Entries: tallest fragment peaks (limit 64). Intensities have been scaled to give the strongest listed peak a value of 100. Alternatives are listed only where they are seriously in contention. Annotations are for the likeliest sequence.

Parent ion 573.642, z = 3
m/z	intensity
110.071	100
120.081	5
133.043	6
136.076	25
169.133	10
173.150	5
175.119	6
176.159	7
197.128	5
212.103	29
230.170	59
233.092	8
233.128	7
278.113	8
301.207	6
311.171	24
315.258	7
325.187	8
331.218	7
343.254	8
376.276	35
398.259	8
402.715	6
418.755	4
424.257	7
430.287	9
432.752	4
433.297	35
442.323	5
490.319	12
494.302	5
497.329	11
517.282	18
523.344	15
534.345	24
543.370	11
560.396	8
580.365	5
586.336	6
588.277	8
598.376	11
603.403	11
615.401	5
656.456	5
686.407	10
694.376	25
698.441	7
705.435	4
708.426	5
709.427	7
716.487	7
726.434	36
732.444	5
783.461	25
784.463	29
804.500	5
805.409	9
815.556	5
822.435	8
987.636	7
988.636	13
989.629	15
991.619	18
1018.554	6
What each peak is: 376.276 = y1 +K(+229.16), 433.297 = y2 +G, 534.345 = y3 +T, 694.376 = y4 +C(+57.02), 822.435 = y5 +Q, 1018.554 = y7 +PV, 278.113 = b2 +YN, 588.277 = b5 +PNV, 805.409 = y5-NH3, 402.715 = y5-H2O++, 311.171 = int(PNV), 325.187 = int(PVQ), 424.257 = int(PNVL), 133.043 = Imm-C(cam), 136.076 = Imm-Y, 230.170 = tag ion
Top candidate: YNPNVLPVQC(+57.02)TGK(+229.16)
Estimated probability: 99%
Modifications: carbamidomethylation on C10 and a TMT 6/10/11-plex tag on K13
Theoretical neutral mass: 1717.9024 Da
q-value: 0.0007
From protein: Sodium/potassium-transporting ATPase subunit beta-1 (Atp1b1, P14094)
Position in protein: 205-217
Species: Mus musculus
Precursor neutral mass: 1717.904 Da

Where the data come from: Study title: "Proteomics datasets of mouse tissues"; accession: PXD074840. In terms of species, the sample is from Mus musculus. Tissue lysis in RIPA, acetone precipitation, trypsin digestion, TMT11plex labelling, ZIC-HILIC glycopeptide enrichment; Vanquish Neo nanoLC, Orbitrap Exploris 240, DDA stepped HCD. Recorded for this sample: strain: C57BL/6N; sex: male and female mixed in TMT set. Proteolytic enzyme: trypsin. The instrument was Orbitrap Exploris 240, and the fragmentation method was HCD.